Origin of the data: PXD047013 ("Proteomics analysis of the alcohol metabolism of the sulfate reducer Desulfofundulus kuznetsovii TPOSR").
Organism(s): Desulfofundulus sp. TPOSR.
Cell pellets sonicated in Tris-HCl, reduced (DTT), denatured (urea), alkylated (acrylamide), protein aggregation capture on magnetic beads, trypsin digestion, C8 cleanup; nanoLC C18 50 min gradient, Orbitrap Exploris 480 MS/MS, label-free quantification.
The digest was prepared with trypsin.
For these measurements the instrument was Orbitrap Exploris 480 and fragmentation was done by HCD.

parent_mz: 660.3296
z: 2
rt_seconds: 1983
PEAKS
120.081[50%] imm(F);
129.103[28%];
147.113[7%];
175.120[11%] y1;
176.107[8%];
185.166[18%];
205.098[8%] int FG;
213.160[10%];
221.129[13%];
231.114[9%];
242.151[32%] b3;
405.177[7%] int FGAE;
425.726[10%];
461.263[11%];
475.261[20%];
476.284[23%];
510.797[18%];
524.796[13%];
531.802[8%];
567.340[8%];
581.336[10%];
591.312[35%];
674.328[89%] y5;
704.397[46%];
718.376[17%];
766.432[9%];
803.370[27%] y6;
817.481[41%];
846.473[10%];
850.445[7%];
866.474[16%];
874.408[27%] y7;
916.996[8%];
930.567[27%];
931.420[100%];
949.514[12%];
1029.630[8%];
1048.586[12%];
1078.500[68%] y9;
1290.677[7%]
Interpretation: AGIFGAEPWSER
Probability: 90%
Modified residues: none | Molecular formula: C60H86N16O18 | Calculated mass: 1318.6306 Da | Error: +10.6 ppm | Bond coverage: 5 of 11 | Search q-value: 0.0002 | Order taken from the database: A1-I3, F4-G5, P8-E11
Another precursor seems to contribute: LVEHKQDVVILLDSITR/3 at m/z 660.05, with b2 at 213.16, y4 at 476.28, y5 at 591.31, y6 at 704.40, y7 at 817.48, b7 at 850.45, y8 at 930.57, b8 at 949.51, y9 at 1029.63, b9 at 1048.59